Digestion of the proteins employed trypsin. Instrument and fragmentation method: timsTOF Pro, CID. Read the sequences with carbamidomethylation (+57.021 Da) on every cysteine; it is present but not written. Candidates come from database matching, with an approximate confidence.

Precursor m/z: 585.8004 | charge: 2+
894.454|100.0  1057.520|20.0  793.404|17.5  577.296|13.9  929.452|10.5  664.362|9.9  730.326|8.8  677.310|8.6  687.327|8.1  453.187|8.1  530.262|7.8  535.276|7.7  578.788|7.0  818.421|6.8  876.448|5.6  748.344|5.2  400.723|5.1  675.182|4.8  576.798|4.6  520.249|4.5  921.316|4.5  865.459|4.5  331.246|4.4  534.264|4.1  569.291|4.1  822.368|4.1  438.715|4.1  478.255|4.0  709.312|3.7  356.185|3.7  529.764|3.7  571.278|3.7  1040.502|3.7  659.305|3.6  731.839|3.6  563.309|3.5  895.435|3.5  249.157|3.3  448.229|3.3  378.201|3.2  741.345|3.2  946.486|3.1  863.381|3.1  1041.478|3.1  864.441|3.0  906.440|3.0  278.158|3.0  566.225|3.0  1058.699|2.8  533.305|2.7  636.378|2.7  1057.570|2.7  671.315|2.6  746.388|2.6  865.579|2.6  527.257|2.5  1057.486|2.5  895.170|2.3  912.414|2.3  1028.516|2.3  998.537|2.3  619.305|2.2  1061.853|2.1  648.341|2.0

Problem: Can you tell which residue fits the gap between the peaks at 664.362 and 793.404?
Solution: A residue mass of 129.043, that of glutamate (E), matches the observed gap of 129.042.

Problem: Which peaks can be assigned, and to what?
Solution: 664.36: y5 | 793.40: y6 +E | 894.45: y7 +T | 1057.52: y8 +Y | 378.20: b3 +IYT | 876.45: y7-H2O | 1040.50: y8-NH3 | 520.25: y8-H2O 2+ | 249.16: a2 | 576.80: parent-H2O 2+ | 577.30: parent-NH3 2+

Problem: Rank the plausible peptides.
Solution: IYTEEKPYK
Confidence in the match: fairly confident